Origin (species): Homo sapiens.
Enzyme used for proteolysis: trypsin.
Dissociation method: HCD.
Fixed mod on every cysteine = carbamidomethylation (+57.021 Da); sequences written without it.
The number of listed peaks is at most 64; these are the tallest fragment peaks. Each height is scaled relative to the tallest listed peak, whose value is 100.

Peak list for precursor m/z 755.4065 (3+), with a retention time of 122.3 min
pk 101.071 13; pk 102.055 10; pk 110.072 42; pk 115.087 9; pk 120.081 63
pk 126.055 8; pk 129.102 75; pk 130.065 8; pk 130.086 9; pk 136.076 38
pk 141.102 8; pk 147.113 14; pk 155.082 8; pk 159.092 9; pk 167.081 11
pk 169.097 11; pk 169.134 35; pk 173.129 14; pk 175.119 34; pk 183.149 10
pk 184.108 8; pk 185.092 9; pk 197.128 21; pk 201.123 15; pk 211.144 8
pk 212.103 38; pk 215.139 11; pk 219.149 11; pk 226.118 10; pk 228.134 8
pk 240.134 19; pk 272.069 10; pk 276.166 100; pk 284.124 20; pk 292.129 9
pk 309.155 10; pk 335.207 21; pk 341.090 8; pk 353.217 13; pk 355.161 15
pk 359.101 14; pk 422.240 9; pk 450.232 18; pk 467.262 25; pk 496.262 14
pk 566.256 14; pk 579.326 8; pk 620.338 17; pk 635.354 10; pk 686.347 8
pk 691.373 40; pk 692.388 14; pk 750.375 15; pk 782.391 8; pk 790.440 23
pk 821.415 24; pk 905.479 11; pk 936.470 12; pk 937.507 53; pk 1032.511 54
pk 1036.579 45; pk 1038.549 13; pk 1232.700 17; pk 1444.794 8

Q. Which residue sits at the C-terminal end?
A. It is arginine (R).

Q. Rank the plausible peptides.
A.
* [-17.0265]-QKLNPADAPNPVVFVATKDTR, probability 0.99

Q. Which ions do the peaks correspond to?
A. y_1+ at 175.119 | y_2+ at 276.166 | y_5+ at 620.338 | y_6+ at 691.373 | y_7+ at 790.440 | y_8+ at 937.507 | y_9+ at 1036.579 | y_11+ at 1232.700 | b_2+ at 240.134 | b_3+ at 353.217 | b_4+ at 467.262 | b_6+ at 635.354 | b_7+ at 750.375 | b_8+ at 821.415 | b_10+ at 1032.511 | b_3-H2O+ at 335.207 | b_4-NH3+ at 450.232 | internal PA-CO at 141.102 | internal PA at 169.097 | internal PV-CO at 169.134 | internal NP-CO at 184.108 | internal PV at 197.128 | internal NP at 212.103 | internal LN at 228.134 | internal PAD at 284.124 | internal PNP at 309.155 | internal PADA at 355.161 | internal PADAPN at 566.256 | Q immonium at 101.071 | F immonium at 120.081

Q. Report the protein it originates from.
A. Metastasis-associated protein MTA2 (MTA2, O94776), residues 594 to 614.

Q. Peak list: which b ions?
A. b2, b3, b4, b6, b7, b8 and b10.

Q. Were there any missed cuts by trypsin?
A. Yes: after K2 and K18 (2 in all).

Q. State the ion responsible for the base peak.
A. The signal at m/z 276.166 corresponds to y_2+, namely the last 2 residues (TR), charge 1+.